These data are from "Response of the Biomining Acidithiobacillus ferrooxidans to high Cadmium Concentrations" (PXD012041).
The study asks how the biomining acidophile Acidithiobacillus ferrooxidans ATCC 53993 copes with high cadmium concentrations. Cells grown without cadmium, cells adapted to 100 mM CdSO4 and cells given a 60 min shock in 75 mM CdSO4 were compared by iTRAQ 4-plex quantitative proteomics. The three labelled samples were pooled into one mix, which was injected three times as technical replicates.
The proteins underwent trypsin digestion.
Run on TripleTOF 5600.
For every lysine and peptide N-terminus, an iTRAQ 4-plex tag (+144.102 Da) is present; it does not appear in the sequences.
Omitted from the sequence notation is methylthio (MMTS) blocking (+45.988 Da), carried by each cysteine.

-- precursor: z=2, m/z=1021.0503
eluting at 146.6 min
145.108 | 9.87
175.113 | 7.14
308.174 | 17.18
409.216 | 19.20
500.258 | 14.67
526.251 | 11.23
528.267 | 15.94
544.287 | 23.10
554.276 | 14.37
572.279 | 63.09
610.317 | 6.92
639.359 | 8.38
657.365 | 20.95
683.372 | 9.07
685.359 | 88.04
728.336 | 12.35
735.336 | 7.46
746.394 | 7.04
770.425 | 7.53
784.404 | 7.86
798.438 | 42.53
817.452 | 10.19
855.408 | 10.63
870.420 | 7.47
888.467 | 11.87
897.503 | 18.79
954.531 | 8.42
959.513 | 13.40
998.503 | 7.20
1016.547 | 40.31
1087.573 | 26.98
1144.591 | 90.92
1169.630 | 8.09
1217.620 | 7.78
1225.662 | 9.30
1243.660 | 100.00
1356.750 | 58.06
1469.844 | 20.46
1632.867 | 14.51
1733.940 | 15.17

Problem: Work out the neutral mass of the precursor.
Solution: Neutral mass = 2 × (m/z − 1.00728) = 2040.086 Da.

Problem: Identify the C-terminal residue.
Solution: Arginine (R).

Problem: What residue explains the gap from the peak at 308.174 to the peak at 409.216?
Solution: Gap of 101.042 observed, consistent with residue mass 101.048 for threonine (T).

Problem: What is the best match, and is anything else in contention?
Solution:
  YTYLIVGAGAAAASAASAIR 99%

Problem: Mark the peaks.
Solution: 1243.660: y15, 1144.591: y14, 685.359: b4, 572.279: b3, 1356.750: y16, 798.438: b5, 1016.547: y12, 1087.573: y13, 544.287: y13^2, 657.365: y7-H2O, 1469.844: y17, 409.216: b2, 897.503: b6, 308.174: b1, 1733.940: y19, 500.258: y12-NH3^2, 1632.867: y18, 554.276: b3-H2O, 959.513: y11, 888.467: y10, 817.452: y9, 145.108: tag ion, 1225.662: y15-H2O, 954.531: b7, 746.394: y8